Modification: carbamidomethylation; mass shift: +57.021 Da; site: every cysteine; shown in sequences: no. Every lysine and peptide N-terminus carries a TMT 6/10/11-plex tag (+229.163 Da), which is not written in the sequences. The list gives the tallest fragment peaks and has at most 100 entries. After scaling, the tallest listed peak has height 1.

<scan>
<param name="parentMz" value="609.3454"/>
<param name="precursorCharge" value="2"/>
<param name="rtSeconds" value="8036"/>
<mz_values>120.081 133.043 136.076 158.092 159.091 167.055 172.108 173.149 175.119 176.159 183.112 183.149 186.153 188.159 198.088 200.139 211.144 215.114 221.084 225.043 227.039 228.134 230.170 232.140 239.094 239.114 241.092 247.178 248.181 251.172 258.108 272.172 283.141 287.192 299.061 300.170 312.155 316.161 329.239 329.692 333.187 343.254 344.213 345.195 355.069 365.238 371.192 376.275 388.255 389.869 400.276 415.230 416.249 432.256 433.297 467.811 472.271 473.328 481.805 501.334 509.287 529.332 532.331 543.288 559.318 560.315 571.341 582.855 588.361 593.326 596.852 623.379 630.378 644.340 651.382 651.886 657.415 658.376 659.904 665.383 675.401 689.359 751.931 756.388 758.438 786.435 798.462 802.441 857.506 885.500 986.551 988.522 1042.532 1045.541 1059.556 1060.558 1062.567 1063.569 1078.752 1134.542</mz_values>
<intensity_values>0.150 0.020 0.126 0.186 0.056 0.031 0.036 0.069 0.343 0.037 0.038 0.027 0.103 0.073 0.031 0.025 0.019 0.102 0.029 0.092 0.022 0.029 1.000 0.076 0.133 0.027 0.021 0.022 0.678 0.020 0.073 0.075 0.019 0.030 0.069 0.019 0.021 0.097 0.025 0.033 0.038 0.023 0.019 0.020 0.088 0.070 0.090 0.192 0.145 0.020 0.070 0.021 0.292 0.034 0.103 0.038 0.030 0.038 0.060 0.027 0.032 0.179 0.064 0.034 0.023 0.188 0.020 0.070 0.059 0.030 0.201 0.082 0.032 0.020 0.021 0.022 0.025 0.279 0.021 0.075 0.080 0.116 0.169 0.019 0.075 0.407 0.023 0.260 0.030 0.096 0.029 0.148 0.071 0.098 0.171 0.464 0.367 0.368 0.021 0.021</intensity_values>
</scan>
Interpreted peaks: {"175.119": "y1", "232.140": "y2", "333.187": "y3", "432.256": "y4", "560.315": "y5", "689.359": "y6", "802.441": "y7", "416.249": "b1", "529.332": "b2", "658.376": "b3", "786.435": "b4", "885.500": "b5", "986.551": "b6", "158.092": "y1-NH3", "215.114": "y2-NH3", "316.161": "y3-NH3", "415.230": "y4-NH3", "543.288": "y5-NH3", "388.255": "a1", "501.334": "a2", "630.378": "a3", "758.438": "a4", "857.506": "a5", "371.192": "internal IEQ", "159.091": "imm. W", "230.170": "intact tag"}
Match: WIEQVTGR 0.99
Calculated mass: 1216.6767 Da | Precursor error: -0.4 ppm | Bond coverage: 7 of 7 | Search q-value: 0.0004 | Source protein: LIM and calponin homology domains-containing protein 1 (LIMCH1, Q9UPQ0) | Location: 30-37 | Species: Homo sapiens | Measured neutral mass: 1216.676 Da | Order taken from the database: none

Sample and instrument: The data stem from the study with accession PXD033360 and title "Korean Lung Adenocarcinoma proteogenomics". Species: Homo sapiens. Experimental condition: material: lung tissue; clinical group: never-smoker lung adenocarcinoma without EGFR or ALK alteration; extract: tryptic peptides, high-pH reversed-phase fraction, global proteome; fraction: 5. Peptides were produced with trypsin as the protease. Instrument: Q Exactive (fragmentation by HCD).